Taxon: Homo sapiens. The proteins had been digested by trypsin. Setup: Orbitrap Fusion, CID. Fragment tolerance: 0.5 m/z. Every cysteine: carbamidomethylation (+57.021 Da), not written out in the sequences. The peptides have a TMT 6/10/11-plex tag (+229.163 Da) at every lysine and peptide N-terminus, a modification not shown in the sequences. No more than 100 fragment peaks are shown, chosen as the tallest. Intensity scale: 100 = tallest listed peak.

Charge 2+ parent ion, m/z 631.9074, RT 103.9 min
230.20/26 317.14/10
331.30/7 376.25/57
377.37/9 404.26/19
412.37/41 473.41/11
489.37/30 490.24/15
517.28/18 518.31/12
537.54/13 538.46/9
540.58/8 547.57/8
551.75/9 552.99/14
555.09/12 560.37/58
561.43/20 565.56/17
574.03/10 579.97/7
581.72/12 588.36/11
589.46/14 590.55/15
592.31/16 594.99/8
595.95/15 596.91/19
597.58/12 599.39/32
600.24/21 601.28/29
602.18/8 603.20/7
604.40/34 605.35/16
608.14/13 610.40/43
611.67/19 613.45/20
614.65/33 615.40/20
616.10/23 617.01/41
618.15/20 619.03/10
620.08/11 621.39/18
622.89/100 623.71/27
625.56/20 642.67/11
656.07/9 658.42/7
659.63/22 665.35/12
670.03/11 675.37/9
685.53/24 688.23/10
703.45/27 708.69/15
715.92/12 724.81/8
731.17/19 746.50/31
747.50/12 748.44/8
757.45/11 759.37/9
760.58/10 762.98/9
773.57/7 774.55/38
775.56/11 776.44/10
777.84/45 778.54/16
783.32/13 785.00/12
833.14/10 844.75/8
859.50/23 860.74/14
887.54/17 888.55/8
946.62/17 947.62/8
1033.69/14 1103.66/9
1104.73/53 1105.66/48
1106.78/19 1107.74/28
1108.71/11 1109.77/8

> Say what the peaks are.
y(3) +ALK (560.37) | y(5) +SV (746.50) | y(6) +L (859.50) | y(7) +S (946.62) | b(1) +S (317.14) | b(2) +S (404.26) | b(3) +L (517.28) | b(4) +S (604.40) | b(5) +V (703.45) | b(6) +A (774.55) | b(7) +L (887.54) | y(1) or a(2) (376.25) | y(2) or a(3) (489.37) | p-18(2+) (622.89) | y(3) isotope (561.43) | b(4) isotope (605.35) | y(5) isotope (747.50) | b(6) isotope (775.56) | b(7) isotope (888.55) | y(7) isotope (947.62)

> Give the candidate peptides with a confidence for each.
SSLSVALK (near certain)